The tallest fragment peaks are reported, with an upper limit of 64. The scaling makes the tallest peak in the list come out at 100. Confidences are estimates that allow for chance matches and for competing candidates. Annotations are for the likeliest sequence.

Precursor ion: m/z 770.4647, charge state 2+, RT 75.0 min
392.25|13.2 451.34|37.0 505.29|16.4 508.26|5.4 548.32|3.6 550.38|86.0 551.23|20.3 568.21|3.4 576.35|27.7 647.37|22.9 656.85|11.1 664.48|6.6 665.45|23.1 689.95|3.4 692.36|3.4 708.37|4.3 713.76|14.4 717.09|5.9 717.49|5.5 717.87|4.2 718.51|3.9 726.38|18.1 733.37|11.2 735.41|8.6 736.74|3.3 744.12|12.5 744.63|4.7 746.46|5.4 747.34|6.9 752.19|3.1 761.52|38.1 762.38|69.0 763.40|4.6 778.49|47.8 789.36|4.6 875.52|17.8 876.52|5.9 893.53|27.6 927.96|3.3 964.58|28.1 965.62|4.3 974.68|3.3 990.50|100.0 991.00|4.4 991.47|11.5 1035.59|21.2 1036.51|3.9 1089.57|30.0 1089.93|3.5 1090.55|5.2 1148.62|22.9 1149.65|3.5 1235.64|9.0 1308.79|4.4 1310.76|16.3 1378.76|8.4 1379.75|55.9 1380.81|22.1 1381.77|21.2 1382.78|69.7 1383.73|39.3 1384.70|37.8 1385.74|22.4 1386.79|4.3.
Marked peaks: y1 451.34; y2 550.38; y3 665.45; y4 778.49; y5 893.53; y6 964.58; y7 1035.59; y8 1148.62; b1 392.25; b2 505.29; b3 576.35; b4 647.37; b5 762.38; b6 875.52; b7 990.50; b8 1089.57; a3 548.32; precursor-18(2+) 761.52; y2 iso1 551.23; b5 iso1 763.40; y6 iso1 965.62; y7 iso1 1036.51; y8 iso1 1149.65
Potential peptides: {"(+304.21)-SLAADLDVK(+304.21)": "99%"}
PTMs: a TMTpro tag on the N-terminus and a TMTpro tag on K9
Formula: C56[13C]14H120N12[15N]4O21
Calculated mass: 1538.9165 Da
Matched intensity: 57%
Species: Streptomyces formicae
Neutral mass: 1538.915 Da
Residues whose order the peaks leave open: none

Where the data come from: The biological source of the sample is Streptomyces formicae. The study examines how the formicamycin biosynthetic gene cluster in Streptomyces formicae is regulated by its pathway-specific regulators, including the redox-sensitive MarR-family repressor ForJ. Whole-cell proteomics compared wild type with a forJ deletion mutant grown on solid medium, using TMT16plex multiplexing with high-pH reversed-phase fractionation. Proteolytic enzyme: trypsin. These are CID spectra acquired on Orbitrap Eclipse. MS2 resolution: low (0.5 m/z tolerance).